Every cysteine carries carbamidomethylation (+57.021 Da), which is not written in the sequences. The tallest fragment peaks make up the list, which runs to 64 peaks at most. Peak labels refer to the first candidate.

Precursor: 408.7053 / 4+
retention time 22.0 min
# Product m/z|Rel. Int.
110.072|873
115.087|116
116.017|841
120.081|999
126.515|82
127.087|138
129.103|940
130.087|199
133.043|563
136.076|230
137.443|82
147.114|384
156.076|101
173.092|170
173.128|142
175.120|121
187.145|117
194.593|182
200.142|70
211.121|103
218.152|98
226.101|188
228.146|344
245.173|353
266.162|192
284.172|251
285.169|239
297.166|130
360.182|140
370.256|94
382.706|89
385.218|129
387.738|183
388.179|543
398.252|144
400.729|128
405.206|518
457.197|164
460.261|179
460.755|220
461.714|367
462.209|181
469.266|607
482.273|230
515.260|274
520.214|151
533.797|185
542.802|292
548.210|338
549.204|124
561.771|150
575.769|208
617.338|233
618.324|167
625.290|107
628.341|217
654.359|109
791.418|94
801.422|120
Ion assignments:
147.11 → y1
284.17 → y2
385.22 → y3
482.27 → y4
469.27 → y8(2+)
542.80 → y9(2+)
228.15 → b2
388.18 → b3
194.59 → b3(2+)
548.21 → b4
461.71 → b7(2+)
575.77 → b9(2+)
129.10 → y1-18
130.09 → y1-17
266.16 → y2-18
460.26 → y8-18(2+)
460.76 → y8-17(2+)
533.80 → y9-18(2+)
211.12 → b2-17
360.18 → a3
520.21 → a4
110.07 → immonium H
120.08 → immonium F
133.04 → immonium C(cam)
Peptide: RACCFARVEPTHK
Posterior probability: 99%
Elemental formula: C68H110N24O19S2
Precursor mass error: +6.1 ppm
Intensity explained: 58%
Order taken from the database: R1-A2, A6-R7, V8-E9

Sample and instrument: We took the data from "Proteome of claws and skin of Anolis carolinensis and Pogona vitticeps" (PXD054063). Species listed for the study: Anolis carolinensis and Pogona vitticeps. Sample details: material: back skin. The protein sample was treated with trypsin for digestion. Measured on Orbitrap Exploris 480 (HCD).